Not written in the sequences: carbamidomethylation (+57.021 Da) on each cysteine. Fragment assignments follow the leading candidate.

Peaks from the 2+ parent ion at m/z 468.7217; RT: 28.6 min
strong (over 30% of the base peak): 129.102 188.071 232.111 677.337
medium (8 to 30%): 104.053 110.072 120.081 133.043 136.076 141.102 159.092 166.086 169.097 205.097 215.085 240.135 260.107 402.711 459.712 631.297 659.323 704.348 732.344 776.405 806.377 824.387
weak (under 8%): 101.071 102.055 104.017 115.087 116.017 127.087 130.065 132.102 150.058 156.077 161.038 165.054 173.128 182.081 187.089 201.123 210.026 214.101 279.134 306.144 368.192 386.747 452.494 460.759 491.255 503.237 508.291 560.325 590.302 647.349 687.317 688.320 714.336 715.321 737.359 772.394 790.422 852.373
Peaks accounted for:
* 205.097 = y1 +W
* 306.144 = y2 +T
* 590.302 = y5 +RAG
* 677.337 = y6 +S
* 776.405 = y7 +V
* 260.107 = b2 +CV
* 503.237 = b4 +SR
* 631.297 = b6 +AG
* 732.344 = b7 +T
* 659.323 = y6-H2O
* 714.336 = b7-H2O
* 715.321 = b7-NH3
* 133.043 = a1
* 232.111 = a2
* 704.348 = a7
* 459.712 = prec-H2O++
* 159.092 = imm W
First choice: CVSRAGTW
Confidence in the match: very high
Modifications: only the fixed ones
Molecular formula: C39H61N13O12S
Precursor error: +0.5 ppm
Matched intensity: 45%
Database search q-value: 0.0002
Neutral mass: 935.429 Da
Order not shown by the fragments: A5-G6

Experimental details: Taxonomy: Homo sapiens. Sample details: material: prefrontal cortex, sarkosyl-insoluble filament extract; clinical group: FTLD-TDP type C; extract: sarkosyl-insoluble, chymotrypsin digest; fraction: 2. The protein sample was treated with chymotrypsin for digestion. Note that the data were acquired on Q Exactive Plus with HCD fragmentation.